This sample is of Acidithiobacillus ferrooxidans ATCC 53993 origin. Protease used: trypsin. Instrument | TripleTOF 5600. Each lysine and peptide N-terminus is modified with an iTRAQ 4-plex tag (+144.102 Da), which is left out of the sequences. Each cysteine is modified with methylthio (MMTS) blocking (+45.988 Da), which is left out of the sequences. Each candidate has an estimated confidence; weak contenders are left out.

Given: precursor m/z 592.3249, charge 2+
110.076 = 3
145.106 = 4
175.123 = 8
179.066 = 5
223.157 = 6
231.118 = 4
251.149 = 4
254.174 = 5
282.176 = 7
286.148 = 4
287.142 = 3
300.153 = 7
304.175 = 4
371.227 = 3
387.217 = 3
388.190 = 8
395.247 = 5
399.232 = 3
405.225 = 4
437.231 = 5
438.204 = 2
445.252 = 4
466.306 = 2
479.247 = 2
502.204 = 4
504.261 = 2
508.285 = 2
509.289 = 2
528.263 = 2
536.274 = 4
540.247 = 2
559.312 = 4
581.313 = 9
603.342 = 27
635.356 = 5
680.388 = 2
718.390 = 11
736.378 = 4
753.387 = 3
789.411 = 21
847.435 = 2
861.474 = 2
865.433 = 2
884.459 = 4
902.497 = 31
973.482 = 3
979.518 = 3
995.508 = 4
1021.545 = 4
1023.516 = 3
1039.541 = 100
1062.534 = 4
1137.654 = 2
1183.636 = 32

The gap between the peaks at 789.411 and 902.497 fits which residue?
That is a gap of 113.086, so it matches leucine or isoleucine (L/I) (residue mass 113.084).

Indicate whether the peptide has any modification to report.
Modifications to report: none.

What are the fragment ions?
[(603.342, "y5"), (789.411, "y7"), (902.497, "y8"), (395.247, "b2"), (581.313, "b4"), (680.388, "b5"), (286.148, "y2-H2O"), (388.190, "y3-NH3"), (254.174, "a1"), (300.153, "int(LAD)")]

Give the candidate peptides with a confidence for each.
HLADVVTER [near certain]